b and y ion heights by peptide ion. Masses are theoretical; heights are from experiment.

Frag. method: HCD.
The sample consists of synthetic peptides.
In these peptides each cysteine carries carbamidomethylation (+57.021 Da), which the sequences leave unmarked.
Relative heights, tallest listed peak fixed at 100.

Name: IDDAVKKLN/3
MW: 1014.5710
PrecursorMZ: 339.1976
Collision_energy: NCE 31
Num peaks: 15
133.061 75 y1
229.118 13 b2
246.145 13 y2
301.205 16 y5++
336.724 42 y6++
344.145 8 b3
374.240 48 y3
385.724 18 b7++
394.237 25 y7++
451.751 46 y8++
502.335 100 y4
601.403 40 y5
642.346 16 b6
672.440 22 y6
770.441 16 b7

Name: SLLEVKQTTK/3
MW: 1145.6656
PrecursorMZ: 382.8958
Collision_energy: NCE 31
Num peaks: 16
147.113 38 y1
201.123 55 b2
248.160 20 y2
303.184 8 y5++
314.207 4 b3
349.208 36 y3
352.719 39 y6++
417.240 19 y7++
443.250 1 b4
473.782 74 y8++
477.267 48 y4
530.324 5 y9++
605.362 76 y5
704.430 100 y6
833.473 54 y7
946.557 3 y8

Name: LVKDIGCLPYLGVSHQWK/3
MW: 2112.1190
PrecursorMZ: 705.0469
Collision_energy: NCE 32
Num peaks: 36
147.113 18 y1
213.160 13 b2
299.658 2 y4++
333.192 13 y2
343.174 5 y5++
392.709 8 y6++
393.713 7 b7++
421.219 12 y7++
450.255 6 b8++
456.282 17 b4
461.251 13 y3
477.761 14 y8++
498.781 8 b9++
569.366 10 b5
598.310 19 y4
607.819 47 y10++
626.387 6 b6
664.362 7 y11++
685.342 42 y5
758.416 3 b14++
772.888 6 y13++
784.410 16 y6
786.418 34 b7
829.430 7 y14++
841.432 100 y7
886.943 9 y15++
899.502 35 b8
950.991 23 y16++
954.516 48 y8
1117.579 22 y9
1159.618 12 b10
1214.632 61 y10
1272.702 2 b11
1327.716 4 y11
1329.724 1 b12
1544.768 2 y13

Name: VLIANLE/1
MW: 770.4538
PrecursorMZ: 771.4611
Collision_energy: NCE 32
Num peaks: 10
148.060 4 y1
213.160 100 b2
261.145 28 y2
326.244 52 b3
375.187 10 y3
397.281 17 b4
446.225 9 y4
511.324 26 b5
559.309 5 y5
624.408 17 b6

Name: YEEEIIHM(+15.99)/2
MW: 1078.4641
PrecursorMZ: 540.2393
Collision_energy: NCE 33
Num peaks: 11
166.053 11 y1
293.113 52 b2
303.112 100 y2
416.196 35 y3
422.156 8 b3
529.280 17 y4
551.198 5 b4
658.323 17 y5
664.282 2 b5
787.365 50 y6
916.408 23 y7

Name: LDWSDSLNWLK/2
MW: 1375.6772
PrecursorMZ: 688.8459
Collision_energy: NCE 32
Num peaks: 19
147.113 23 y1
229.118 32 b2
260.197 19 y2
415.198 8 b3
446.276 20 y3
502.230 6 b4
560.319 25 y4
574.790 8 y9++
617.257 2 b5
673.403 12 y5
704.289 3 b6
760.435 33 y6
817.373 1 b7
875.462 53 y7
931.416 1 b8
962.494 100 y8
1117.495 2 b9
1148.573 38 y9
1263.600 25 y10

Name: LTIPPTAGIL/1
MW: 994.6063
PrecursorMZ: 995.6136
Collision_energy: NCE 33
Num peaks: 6
215.139 1 b2
571.345 8 y6
668.398 100 y7
694.413 1 b7
751.435 2 b8
781.482 2 y8

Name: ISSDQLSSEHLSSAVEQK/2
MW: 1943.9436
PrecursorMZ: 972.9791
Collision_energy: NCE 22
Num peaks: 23
275.171 76 y2
404.214 74 y3
503.282 31 y4
644.325 35 b6
707.862 24 y13++
748.384 79 y7
771.892 80 y14++
829.405 31 y15++
861.468 35 y8
872.921 87 y16++
899.926 51 b17++
916.437 47 y17++
998.527 62 y9
1084.491 38 b10
1197.575 49 b11
1214.601 54 y11
1284.607 31 b12
1301.633 100 y12
1371.639 28 b13
1414.717 31 y13
1541.744 66 b15
1542.776 46 y14
1670.787 46 b16

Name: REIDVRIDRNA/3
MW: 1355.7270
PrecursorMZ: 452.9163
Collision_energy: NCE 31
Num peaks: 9
286.151 1 b2
360.199 3 y3
385.219 2 b6++
399.235 2 b3
422.243 100 y7++
475.226 2 y4
499.275 2 b8++
514.262 52 b4
588.310 4 y5

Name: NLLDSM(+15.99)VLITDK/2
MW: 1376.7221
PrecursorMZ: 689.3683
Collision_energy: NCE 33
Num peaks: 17
147.113 24 y1
228.134 100 b2
262.140 18 y2
341.218 45 b3
363.187 64 y3
456.245 3 b4
461.749 3 y8++
476.271 44 y4
575.805 2 y10++
589.356 33 y5
632.347 2 y11++
688.424 21 y6
789.381 3 b7
835.459 9 y7
922.491 42 y8
1037.518 91 y9
1150.602 76 y10

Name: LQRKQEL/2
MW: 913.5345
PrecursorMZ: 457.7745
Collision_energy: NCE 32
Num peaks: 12
132.102 51 y1
242.150 15 b2
327.706 55 b5++
392.227 65 b6++
398.251 19 b3
401.233 100 y6++
517.298 8 y4
526.346 42 b4
654.405 33 b5
673.399 36 y5
783.447 27 b6
801.458 70 y6

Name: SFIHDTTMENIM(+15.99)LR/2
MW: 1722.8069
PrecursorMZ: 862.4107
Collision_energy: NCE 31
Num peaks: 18
175.119 26 y1
235.108 55 b2
288.203 6 y2
348.192 4 b3
435.238 11 y3
485.251 39 b4
600.278 39 b5
662.365 16 y5
688.818 100 y11++
701.325 13 b6
745.361 12 y12++
791.408 16 y6
802.373 4 b7
922.448 17 y7
1023.496 24 y8
1124.544 47 y9
1239.571 60 y10
1376.630 24 y11

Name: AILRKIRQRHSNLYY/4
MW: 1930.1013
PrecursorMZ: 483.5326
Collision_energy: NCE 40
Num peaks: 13
182.081 45 y1
185.128 6 b2
345.145 3 y2
424.942 2 b10+++
426.301 2 b7++
453.953 5 b11+++
491.967 100 b12+++
529.662 12 b13+++
568.380 4 b9++
584.016 3 b14+++
680.426 2 b11++
737.447 13 b12++
793.989 2 b13++

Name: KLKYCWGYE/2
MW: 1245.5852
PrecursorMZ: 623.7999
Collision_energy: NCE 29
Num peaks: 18
148.060 100 y1
242.186 28 b2
311.124 90 y2
368.145 13 y3
370.281 23 b3
440.231 5 b6++
468.742 16 b7++
533.345 15 b4
550.273 49 b8++
554.225 22 y4
693.375 21 b5
714.255 9 y5
877.319 6 y6
879.455 25 b6
936.476 45 b7
1005.413 32 y7
1099.539 22 b8
1118.498 23 y8